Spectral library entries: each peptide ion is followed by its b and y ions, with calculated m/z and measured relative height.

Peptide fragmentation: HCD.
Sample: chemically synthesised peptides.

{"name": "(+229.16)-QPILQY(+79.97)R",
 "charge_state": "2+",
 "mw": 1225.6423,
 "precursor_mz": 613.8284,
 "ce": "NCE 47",
 "msms": [[175.1190,45,"y1+"],[358.2288,100,"b1+"],[418.1486,12,"y2+"],[455.2816,17,"b2+"],[546.2072,8,"y3+"],[568.3656,27,"b3+"],[659.2913,15,"y4+"],[681.4497,9,"b4+"],[772.3753,5,"y5+"],[869.4281,26,"y6+"]]}

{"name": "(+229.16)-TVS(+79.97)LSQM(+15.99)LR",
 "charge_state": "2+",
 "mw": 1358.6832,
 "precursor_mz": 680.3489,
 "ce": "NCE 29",
 "msms": [[175.1190,100,"y1+"],[288.2030,27,"y2+"],[331.2179,76,"b1+"],[430.2863,64,"b2+"],[435.2384,18,"y3+"],[563.2970,20,"y4+"],[597.2847,8,"b3+"],[650.3290,37,"y5+"],[710.3687,7,"b4+"],[763.4131,46,"y6+"],[797.4008,5,"b5+"],[925.4594,7,"b6+"],[930.4114,6,"y7+"],[1072.4948,4,"b7+"],[1185.5787,7,"b8+"]]}

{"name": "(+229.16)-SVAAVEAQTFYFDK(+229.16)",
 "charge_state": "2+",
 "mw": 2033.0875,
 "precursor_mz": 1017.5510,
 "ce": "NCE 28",
 "msms": [[317.2022,22,"b1+"],[376.2757,100,"y1+"],[416.2707,34,"b2+"],[487.3078,38,"b3+"],[491.3027,18,"y2+"],[558.3448,46,"b4+"],[638.3711,19,"y3+"],[657.4133,46,"b5+"],[786.4559,32,"b6+"],[801.4344,17,"y4+"],[857.4930,16,"b7+"],[948.5028,11,"y5+"],[985.5516,15,"b8+"],[1049.5505,14,"y6+"],[1086.5992,6,"b9+"],[1177.6091,7,"y7+"],[1233.6677,3,"b10+"],[1248.6462,11,"y8+"],[1377.6888,9,"y9+"],[1396.7310,2,"b11+"],[1476.7572,3,"y10+"],[1547.7943,2,"y11+"],[1618.8314,2,"y12+"],[1658.8263,2,"b13+"]]}

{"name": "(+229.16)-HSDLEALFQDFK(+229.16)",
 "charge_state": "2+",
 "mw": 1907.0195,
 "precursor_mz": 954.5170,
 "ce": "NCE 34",
 "msms": [[367.2291,45,"b1+"],[376.2757,25,"y1+"],[454.2611,12,"b2+"],[523.3442,100,"y2+"],[569.2881,68,"b3+"],[638.3711,15,"y3+"],[682.3721,13,"b4+"],[766.4297,16,"y4+"],[811.4147,36,"b5+"],[882.4518,27,"b6+"],[913.4981,31,"y5+"],[995.5359,29,"b7+"],[1026.5822,19,"y6+"],[1097.6193,22,"y7+"],[1142.6044,14,"b8+"],[1226.6619,10,"y8+"],[1270.6630,12,"b9+"],[1339.7460,25,"y9+"],[1385.6898,31,"b10+"],[1454.7728,9,"y10+"],[1541.8049,23,"y11+"]]}

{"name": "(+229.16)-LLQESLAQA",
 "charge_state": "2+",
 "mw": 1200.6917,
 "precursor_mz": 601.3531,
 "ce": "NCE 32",
 "msms": [[218.1135,56,"y2+"],[289.1506,21,"y3+"],[343.2543,58,"b1+"],[456.3383,46,"b2+"],[584.3969,46,"b3+"],[713.4395,41,"b4+"],[800.4716,100,"b5+"],[913.5556,58,"b6+"],[984.5927,56,"b7+"]]}